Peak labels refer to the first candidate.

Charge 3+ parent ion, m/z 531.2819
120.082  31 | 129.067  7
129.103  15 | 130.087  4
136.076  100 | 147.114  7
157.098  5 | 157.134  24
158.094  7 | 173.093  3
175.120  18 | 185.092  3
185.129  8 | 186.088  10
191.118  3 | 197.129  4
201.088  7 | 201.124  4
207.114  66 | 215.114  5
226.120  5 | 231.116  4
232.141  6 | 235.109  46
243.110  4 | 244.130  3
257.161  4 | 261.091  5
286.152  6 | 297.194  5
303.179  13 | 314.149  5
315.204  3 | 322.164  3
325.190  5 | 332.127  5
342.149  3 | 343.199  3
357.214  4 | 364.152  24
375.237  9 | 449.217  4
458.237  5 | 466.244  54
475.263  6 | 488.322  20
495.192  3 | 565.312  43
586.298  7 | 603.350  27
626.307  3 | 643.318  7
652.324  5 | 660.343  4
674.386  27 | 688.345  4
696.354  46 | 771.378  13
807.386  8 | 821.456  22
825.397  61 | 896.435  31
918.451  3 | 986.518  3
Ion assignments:
175.120 y1 +R
375.237 y3 +TV
488.322 y4 +I
603.350 y5 +D
674.386 y6 +A
821.456 y7 +F
475.263 y8(2+) +Q
257.161 b2 +KQ
458.237 b5 +SGG
586.298 b6 +Q
643.318 b7 +G
322.164 b7(2+)
771.378 b8 +Q
918.451 b9 +F
158.094 y1-17
243.110 internal-GGQ
314.149 internal-QGQ
120.082 imm F
Proposed sequence: KQSGGQGQFADITVR
How sure: 0.99
Runners-up: none close
Calculated mass: 1590.8114 Da; Precursor error: +7.8 ppm; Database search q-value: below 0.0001; Stretches of unproven order: K1-Q2, S3-G5, T13-V14

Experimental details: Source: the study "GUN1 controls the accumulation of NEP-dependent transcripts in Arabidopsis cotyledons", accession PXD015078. Organism of origin: Arabidopsis thaliana. Digestion enzyme: trypsin. Spectra from Q Exactive.